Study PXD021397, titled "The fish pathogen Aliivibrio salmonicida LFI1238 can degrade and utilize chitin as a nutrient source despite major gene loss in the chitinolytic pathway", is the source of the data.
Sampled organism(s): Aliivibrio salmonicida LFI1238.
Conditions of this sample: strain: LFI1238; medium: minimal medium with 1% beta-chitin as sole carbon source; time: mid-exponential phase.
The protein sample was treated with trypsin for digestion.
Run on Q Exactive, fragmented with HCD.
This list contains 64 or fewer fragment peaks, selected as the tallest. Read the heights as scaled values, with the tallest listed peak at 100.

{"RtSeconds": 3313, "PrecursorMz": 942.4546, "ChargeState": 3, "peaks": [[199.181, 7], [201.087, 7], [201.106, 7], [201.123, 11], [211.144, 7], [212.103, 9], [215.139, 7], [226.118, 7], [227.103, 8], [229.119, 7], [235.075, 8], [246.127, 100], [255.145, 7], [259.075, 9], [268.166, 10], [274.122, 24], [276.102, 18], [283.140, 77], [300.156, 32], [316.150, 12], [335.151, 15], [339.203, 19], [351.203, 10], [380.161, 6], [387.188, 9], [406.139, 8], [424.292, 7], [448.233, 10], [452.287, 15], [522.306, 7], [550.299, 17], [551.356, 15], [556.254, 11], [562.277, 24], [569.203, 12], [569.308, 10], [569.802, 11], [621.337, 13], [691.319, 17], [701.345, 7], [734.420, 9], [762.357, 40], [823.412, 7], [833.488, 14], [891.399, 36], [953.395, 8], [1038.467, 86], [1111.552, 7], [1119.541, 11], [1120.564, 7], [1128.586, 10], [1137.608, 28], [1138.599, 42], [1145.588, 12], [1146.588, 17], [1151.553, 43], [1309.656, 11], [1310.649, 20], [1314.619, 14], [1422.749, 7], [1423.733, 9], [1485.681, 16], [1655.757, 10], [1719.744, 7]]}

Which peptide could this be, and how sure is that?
{"C(cam)IPGQPGIALVSM(ox)GNYIFEAENLC(cam)R": "very strong, 99%"}

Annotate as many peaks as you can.
335.151 y2
448.233 y3
562.277 y4
691.319 y5
762.357 y6
891.399 y7
1038.467 y8
1151.553 y9
1314.619 y10
1485.681 y12
1719.744 y14
274.122 b2
556.254 b5
823.412 b8
1655.757 y14-CH4SO
246.127 a2
201.087 int. EA
211.144 int. IP
226.118 int. QP
235.075 int. SM(ox)
268.166 int. IPG
283.140 int. PGQ
339.203 int. PGIA
406.139 int. SM(ox)GN
452.287 int. PGIAL
550.299 int. PGQPGI
551.356 int. PGIALV

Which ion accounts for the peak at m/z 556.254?
Ion: b5. m/z: 556.254. Corresponds to the first 5 residues (CIPGQ), charge 1+.

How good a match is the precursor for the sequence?
We calculate m/z 942.4522, so the error is +2.6 ppm.